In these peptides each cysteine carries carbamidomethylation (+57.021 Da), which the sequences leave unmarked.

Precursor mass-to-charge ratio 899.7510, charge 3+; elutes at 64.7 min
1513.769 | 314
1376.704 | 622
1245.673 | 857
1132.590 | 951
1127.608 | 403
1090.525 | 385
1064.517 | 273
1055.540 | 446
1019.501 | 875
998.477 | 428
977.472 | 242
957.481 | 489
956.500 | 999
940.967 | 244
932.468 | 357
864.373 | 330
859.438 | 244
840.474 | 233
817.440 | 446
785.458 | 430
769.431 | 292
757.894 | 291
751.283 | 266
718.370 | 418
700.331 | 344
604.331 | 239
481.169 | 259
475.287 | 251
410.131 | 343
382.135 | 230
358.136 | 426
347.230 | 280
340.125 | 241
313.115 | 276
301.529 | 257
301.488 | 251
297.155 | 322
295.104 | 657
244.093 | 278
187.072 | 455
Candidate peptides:
#1 ADGNCAIDYGFHMILSDVNEQSLK | secure
Precursor mass error: +3.7 ppm
Bonds covered: 18 of 23
Measured neutral mass: 2696.231 Da
Residues whose order the peaks leave open: A1-D2, A6-I7, G10-F11, S22-K24
Fragment matches:
y10: 1132.590
y9: 1019.501
y11: 1245.673
y12: 1376.704
b2: 187.072
y7: 817.440
y17(2+): 998.477
b4: 358.136
y6: 718.370
y19(2+): 1090.525
y8: 932.468
y13: 1513.769
y3: 347.230
b3: 244.093
y4: 475.287
y16(2+): 940.967
y15(2+): 859.438
b4-H2O: 340.125
y5: 604.331

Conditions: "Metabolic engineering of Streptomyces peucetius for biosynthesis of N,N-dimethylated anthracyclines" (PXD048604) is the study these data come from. In terms of species, the sample is from Streptomyces peucetius subsp. caesius. Proteins were proteolysed with trypsin. Fragmentation: HCD; instrument: Q Exactive HF.